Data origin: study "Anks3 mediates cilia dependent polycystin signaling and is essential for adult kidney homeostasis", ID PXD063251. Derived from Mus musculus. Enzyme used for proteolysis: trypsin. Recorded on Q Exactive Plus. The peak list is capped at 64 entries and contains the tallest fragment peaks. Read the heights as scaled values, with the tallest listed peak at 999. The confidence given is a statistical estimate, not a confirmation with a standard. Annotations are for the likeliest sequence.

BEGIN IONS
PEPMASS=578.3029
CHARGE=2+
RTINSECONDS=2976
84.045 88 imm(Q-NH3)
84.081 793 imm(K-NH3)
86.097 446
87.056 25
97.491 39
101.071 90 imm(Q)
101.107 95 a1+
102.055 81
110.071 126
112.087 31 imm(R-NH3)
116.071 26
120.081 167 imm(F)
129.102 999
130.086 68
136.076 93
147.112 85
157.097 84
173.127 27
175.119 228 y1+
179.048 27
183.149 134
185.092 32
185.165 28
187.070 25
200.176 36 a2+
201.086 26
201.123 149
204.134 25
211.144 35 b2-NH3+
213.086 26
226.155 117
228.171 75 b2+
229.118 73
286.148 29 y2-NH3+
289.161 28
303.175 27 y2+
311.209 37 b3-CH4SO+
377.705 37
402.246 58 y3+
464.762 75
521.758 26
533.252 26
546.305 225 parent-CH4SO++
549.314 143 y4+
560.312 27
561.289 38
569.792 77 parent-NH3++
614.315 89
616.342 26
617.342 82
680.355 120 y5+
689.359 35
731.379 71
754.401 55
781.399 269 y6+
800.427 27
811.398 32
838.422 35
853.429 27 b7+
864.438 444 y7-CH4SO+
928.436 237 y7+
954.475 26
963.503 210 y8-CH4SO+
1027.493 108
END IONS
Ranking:
- KVM(ox)TMFVQR: 0.99
PTMs: oxidation on M3
Bond coverage: 7 of 8
Source protein: X-ray repair cross-complementing protein 5 (Xrcc5, P27641)
Location: 36-44
Measured neutral mass: 1154.591 Da